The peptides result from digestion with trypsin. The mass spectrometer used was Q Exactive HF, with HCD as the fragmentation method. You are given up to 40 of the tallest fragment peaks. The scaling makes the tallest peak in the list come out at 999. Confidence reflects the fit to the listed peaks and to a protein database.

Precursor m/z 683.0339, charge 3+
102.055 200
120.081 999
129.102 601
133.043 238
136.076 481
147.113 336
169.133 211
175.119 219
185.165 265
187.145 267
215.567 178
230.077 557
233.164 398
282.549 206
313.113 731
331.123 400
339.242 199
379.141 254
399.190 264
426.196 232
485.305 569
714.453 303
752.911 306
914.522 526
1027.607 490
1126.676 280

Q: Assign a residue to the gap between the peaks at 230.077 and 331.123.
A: It works out to 101.046, which fits threonine (T) (residue mass 101.048).

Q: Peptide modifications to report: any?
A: Yes. Modification entry: carbamidomethylation on C8.

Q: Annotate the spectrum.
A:
immonium E	102.055
immonium F	120.081
y1-H2O	129.102
immonium C(cam)	133.043
y1	147.113
b2	230.077
b3-H2O	313.113
b3	331.123
internal FAC[Carbamidomethyl]	379.141
b4-H2O	426.196
y4	485.305
y6	714.453
y13 2+	752.911
y8	914.522
y9	1027.607
y10	1126.676

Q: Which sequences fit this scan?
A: DNTLVFAC[Carbamidomethyl]VIEATKPQIK
Posterior probability: 0.99

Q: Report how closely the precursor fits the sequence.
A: The calculated m/z comes out at 683.0346, for an error of -1.0 ppm.

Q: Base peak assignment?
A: That's immonium F at m/z 120.081, in other words the immonium ion of phenylalanine.

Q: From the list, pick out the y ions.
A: y1, y4, y6, y8, y9, y10 and y13.